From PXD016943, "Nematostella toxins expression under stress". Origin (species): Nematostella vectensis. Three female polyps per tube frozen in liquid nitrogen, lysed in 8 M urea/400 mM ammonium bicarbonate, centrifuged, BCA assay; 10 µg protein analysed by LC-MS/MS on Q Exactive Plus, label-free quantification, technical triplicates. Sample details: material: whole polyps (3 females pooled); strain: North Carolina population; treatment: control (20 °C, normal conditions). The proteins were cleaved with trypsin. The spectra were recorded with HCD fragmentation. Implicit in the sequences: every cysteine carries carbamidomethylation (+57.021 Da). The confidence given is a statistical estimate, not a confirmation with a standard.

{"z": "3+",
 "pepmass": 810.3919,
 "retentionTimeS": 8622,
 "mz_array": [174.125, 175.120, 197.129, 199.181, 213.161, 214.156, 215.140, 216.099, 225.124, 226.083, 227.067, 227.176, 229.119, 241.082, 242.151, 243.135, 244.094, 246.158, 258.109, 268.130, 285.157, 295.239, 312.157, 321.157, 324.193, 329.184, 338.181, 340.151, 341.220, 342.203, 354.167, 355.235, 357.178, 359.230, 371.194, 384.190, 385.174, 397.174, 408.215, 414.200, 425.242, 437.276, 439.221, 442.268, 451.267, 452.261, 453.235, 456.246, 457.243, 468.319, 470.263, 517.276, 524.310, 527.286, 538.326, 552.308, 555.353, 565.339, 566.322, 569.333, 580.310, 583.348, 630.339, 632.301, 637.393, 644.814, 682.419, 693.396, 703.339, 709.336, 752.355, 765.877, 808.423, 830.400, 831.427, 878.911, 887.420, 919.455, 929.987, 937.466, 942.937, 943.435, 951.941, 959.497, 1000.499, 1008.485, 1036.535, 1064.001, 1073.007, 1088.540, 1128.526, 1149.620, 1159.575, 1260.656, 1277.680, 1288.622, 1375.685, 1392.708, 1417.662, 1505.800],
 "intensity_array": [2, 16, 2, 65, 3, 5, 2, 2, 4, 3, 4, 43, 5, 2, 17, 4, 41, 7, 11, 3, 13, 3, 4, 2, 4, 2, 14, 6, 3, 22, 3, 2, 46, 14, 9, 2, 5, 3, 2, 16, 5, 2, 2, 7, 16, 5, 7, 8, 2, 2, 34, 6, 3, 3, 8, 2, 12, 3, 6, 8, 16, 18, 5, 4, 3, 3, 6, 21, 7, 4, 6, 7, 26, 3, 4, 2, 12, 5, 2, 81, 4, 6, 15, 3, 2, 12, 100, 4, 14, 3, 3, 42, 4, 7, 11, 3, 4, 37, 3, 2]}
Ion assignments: 175.120 is y1 +R | 246.158 is y2 +A | 517.276 is y5 +AAE | 632.301 is y6 +D | 703.339 is y7 +A | 959.497 is y9 +QK | 1088.540 is y10 +E | 1159.575 is y11 +A | 1288.622 is y12 +E | 644.814 is y12^2 | 1417.662 is y13 +E | 709.336 is y13^2 | 765.877 is y14^2 +L | 830.400 is y15^2 +E | 887.420 is y16^2 +N | 951.941 is y17^2 +E | 1008.485 is y18^2 +L | 1073.007 is y19^2 +E | 285.157 is b2 +(+43.01)-LQ | 414.200 is b3 +E | 527.286 is b4 +L | 878.911 is y16-NH3^2 | 942.937 is y17-H2O^2 | 943.435 is y17-NH3^2 | 1064.001 is y19-H2O^2 | 1128.526 is y20-NH3^2 | 268.130 is b2-NH3 | 397.174 is b3-NH3 | 752.355 is b6-H2O
Peptide matches: {"(+43.01)-LQELENELEEAEQKADAAEAR": "80%"}
Neutral mass: 2428.154 Da